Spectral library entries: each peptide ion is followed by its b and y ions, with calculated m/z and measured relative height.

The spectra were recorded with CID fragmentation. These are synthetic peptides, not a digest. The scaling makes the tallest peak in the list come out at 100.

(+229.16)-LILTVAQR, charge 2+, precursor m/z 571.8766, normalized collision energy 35
800.50/100 y7
456.34/87 b2
343.25/71 b1
687.41/66 y6
840.58/41 b6
769.54/39 b5
670.47/38 b4
968.63/26 b7
175.12/18 y1
344.21/10 y6++
374.21/10 y3
473.28/9 y4
303.18/4 y2
287.67/1 y5++

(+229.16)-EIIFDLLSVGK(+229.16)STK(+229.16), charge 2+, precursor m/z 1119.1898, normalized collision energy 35
847.48/100 b5
978.63/85 y5
1164.74/60 y7
1390.90/58 y9
960.56/49 b6
1073.64/44 b7
695.96/31 y9++
1277.82/28 y8
585.38/27 b3
1077.70/26 y6
472.30/24 b2
1653.00/21 y11
1505.93/18 y10
940.09/17 y13++
359.21/14 b1
732.45/13 b4
1160.68/12 b8
1766.08/12 y12
564.36/11 y3
921.61/11 y4
827.00/9 y11++
883.55/8 y12++
376.28/7 y1
1674.02/7 b11
837.52/6 b11++
931.56/6 b13++
1316.77/6 b10
477.32/5 y2
753.47/5 y10++
1879.17/5 y13
582.87/4 y7++
881.03/4 b12++
1259.74/3 b9
1761.06/3 b12
1862.10/3 b13
639.41/2 y8++

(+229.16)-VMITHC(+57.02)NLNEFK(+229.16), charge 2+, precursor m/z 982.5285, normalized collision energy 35
1391.69/100 y9
1153.59/92 y7
1290.65/87 y8
460.28/82 b2
573.36/69 b3
674.41/61 b4
523.34/54 y2
766.43/44 y4
993.56/40 y6
329.24/37 b1
818.41/37 y11++
1441.71/37 b10
1635.82/36 y11
811.47/35 b5
1504.78/28 y10
376.28/27 y1
879.51/27 y5
1198.63/25 b8
1085.54/22 b7
652.39/21 y3
1588.78/21 b11
1312.67/20 b9
656.84/19 b9++
721.36/10 b10++
696.35/8 y9++
645.83/6 y8++
752.89/5 y10++
794.89/5 b11++
971.50/4 b6
543.28/2 b7++
599.82/2 b8++

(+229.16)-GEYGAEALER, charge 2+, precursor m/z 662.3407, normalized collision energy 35
836.40/100 b6
488.28/77 y4
908.45/63 y8
907.44/62 b7
1149.56/62 b9
1020.52/36 b8
416.23/35 b2
707.36/31 b5
636.32/21 b4
745.38/19 y7
579.30/13 b3
287.19/12 b1
1037.49/7 y9
417.25/6 y3
617.33/5 y5
688.36/5 y6
304.16/2 y2

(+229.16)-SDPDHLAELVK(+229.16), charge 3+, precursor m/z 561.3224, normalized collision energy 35
547.77/100 b8++
604.31/97 b9++
475.34/65 y2
432.23/62 b2
447.73/55 b6++
483.25/55 b7++
376.28/51 y1
391.19/51 b5++
788.51/39 y5
625.87/38 y9++
717.47/33 y4
588.43/29 y3
653.85/22 b10++
644.31/13 b4
519.83/8 y7++
781.37/8 b5
901.59/5 y6
451.30/2 y6++
359.24/1 y4++
894.45/1 b6

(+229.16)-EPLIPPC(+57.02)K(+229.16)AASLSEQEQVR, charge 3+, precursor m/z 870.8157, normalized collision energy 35
1126.62/100 y18++
965.01/85 y15++
682.43/46 b4
359.21/26 b1
569.35/19 b3
1218.66/12 b18++
768.45/9 b10++
916.48/9 y14++
732.94/8 b9++
976.55/8 b14++
1021.55/8 y16++
1105.10/8 b16++
659.35/7 y5
1075.54/7 y9
697.42/6 b8++
1146.57/6 y10
811.97/5 b11++
1169.13/5 b17++
1217.61/5 y11
1929.01/5 y15
402.25/4 y3
788.39/4 y6
1040.58/4 b15++
875.42/3 y7
988.51/3 y8
456.27/2 b2
531.29/2 y4
912.03/2 b13++
1078.09/2 y17++
1831.95/2 y14
779.49/1 b5
876.54/1 b6
1036.57/1 b7
1574.87/1 y12

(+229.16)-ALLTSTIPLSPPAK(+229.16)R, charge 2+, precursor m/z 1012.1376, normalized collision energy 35
1094.69/100 y8
797.52/44 y5
929.59/39 b7
816.50/18 b6
1207.77/14 y9
1496.90/14 y12
884.55/10 y6
1139.72/10 b9
1226.76/10 b10
527.38/9 b3
715.46/9 b5
862.04/9 y14++
925.08/9 b14++
1395.85/9 y11
414.29/8 b2
628.42/8 b4
1609.98/8 y13
997.64/6 y7
1308.82/6 y10
1420.86/6 b12
547.85/5 y8++
1723.07/5 y14
1849.16/5 b14
805.50/4 y13++
499.32/3 y7++
604.39/3 y9++
748.95/3 y12++
1026.64/3 b8
301.21/1 b1
698.43/1 y11++
700.47/1 y4

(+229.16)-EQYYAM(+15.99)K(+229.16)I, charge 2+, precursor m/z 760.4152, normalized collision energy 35
694.87/100 b7++
650.33/83 b3
813.40/56 b4
359.21/51 b1
707.43/48 y4
884.44/44 b5
487.27/43 b2
1161.62/37 y7
870.50/35 y5
1033.56/34 y6
636.40/31 y3
489.36/29 y2
1031.47/19 b6
581.31/5 y7++
517.28/4 y6++

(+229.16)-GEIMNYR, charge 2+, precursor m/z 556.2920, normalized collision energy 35
774.40/100 b5
660.36/74 b4
529.32/72 b3
416.23/61 b2
696.35/50 y5
937.47/39 b6
175.12/18 y1
583.27/14 y4
825.39/13 y6
338.18/11 y2
287.19/8 b1
452.23/5 y3

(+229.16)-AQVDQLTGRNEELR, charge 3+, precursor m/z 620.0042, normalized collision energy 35
785.90/100 b12++
643.36/74 b4
288.20/48 y2
608.33/36 y10++
599.84/28 b9++
771.42/27 b5
842.45/22 b13++
721.38/18 b11++
429.27/9 b2
528.33/7 b3
417.25/6 y3
656.86/5 b10++
660.33/5 y5
779.40/5 y13++
884.50/4 b6
301.21/3 b1
546.29/2 y4
665.84/2 y11++
715.37/2 y12++
175.12/1 y1
273.65/1 y4++
487.75/1 y8++
985.55/1 b7
1042.57/1 b8

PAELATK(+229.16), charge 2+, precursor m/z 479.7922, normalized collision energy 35
548.36/100 y3
376.28/73 y1
411.22/67 b4
298.14/46 b3
661.44/33 y4
790.49/25 y5
583.31/23 b6
169.10/15 b2
431.27/12 y6++
395.75/10 y5++
331.23/4 y4++
861.52/4 y6
477.32/2 y2